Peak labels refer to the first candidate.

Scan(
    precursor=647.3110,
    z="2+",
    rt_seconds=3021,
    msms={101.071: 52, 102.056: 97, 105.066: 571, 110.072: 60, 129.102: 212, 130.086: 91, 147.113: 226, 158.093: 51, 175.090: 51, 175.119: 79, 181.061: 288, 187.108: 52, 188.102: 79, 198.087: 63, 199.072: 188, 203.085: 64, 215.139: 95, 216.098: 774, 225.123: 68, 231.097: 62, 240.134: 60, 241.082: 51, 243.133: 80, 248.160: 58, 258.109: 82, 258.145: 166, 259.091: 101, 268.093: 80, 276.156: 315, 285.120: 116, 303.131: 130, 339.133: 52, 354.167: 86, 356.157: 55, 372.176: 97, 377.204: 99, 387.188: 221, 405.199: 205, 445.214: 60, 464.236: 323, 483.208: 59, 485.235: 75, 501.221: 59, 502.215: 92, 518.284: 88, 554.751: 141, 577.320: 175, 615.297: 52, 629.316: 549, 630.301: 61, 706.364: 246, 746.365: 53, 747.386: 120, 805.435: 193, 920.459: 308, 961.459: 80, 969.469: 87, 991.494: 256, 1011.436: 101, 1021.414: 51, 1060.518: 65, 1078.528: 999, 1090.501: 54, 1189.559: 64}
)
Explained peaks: 147.113 y1; 276.156 y2; 377.204 y3; 464.236 y4; 577.320 y5; 706.364 y6; 805.435 y7; 920.459 y8; 991.494 y9; 1078.528 y10; 216.098 b2; 303.131 b3; 129.102 y1-H2O; 130.086 y1-NH3; 258.145 y2-H2O; 1060.518 y10-H2O; 1189.559 y11-NH3; 198.087 b2-H2O; 199.072 b2-NH3; 285.120 b3-H2O; 356.157 b4-H2O; 188.102 a2; 215.139 EI-CO internal; 225.123 EI-H2O internal; 231.097 TE internal; 243.133 EI internal; 101.071 imm. Q; 102.056 imm. E
Potential peptides:
1) SQSADVEISTEK: 0.99
Modified residues: none
Precursor mass error: -1.7 ppm
Share of listed intensity explained: 58%
Bonds covered: 10 of 11
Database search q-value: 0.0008
Protein match: Homer scaffold protein 3 (HOMER3, A0A8V1AA25)
Taxon: Gallus gallus
Order taken from the database: S1-Q2

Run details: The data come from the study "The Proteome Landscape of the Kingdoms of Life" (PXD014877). Sample conditions: organism: Gallus gallus; fraction: high-pH fraction 7. The peptides result from digestion with trypsin. The measurements used Q Exactive as the mass spectrometer and HCD for fragmentation.